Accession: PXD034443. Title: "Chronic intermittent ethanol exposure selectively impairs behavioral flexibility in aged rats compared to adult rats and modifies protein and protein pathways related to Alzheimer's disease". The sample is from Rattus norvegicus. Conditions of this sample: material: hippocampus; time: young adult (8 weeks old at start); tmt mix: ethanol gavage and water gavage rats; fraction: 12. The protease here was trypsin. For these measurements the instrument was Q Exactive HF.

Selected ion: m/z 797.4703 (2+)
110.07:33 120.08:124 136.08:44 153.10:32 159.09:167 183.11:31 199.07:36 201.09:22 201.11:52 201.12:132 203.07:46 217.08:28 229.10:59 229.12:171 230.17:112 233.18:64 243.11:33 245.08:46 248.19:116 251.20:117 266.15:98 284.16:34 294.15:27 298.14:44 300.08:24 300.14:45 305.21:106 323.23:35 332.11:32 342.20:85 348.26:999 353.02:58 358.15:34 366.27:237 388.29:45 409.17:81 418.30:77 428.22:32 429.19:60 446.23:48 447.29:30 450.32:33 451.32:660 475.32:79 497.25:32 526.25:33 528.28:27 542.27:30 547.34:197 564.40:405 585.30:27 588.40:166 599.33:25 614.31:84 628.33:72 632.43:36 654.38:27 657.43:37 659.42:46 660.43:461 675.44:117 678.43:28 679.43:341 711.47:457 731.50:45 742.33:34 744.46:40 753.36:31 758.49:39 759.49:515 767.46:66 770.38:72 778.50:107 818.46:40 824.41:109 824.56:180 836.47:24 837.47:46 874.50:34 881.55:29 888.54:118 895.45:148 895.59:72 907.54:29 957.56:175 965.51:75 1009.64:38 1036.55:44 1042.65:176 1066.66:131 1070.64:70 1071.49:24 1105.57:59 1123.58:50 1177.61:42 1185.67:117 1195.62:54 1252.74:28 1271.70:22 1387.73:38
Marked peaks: 451.32 [y(1)+], 564.40 [y(2)+], 711.47 [y(3)+], 824.56 [y(4)+], 895.59 [y(5)+], 1009.64 [y(6)+], 1066.66 [y(7)+], 1252.74 [y(8)+], 229.12 [b(2)+], 342.20 [b(3)+], 528.28 [b(4)+], 585.30 [b(5)+], 770.38 [b(7)+], 753.36 [b(7)-NH3+], 201.12 [a(2)+], 243.11 [internal GNA], 358.15 [internal WGN], 429.19 [internal WGNA], 120.08 [imm. F], 159.09 [imm. W], 305.21 [tag ion]
Proposed peptide: DLLWGNAIFLK[TMTpro]
Confidence: 99%
Theoretical neutral mass: 1592.9251 Da
Mass error: +0.6 ppm
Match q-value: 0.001
Protein: Kinesin-like protein KIF1A (Kif1a, F1M4A4)
Protein's organism: Rattus norvegicus
Precursor neutral mass: 1592.926 Da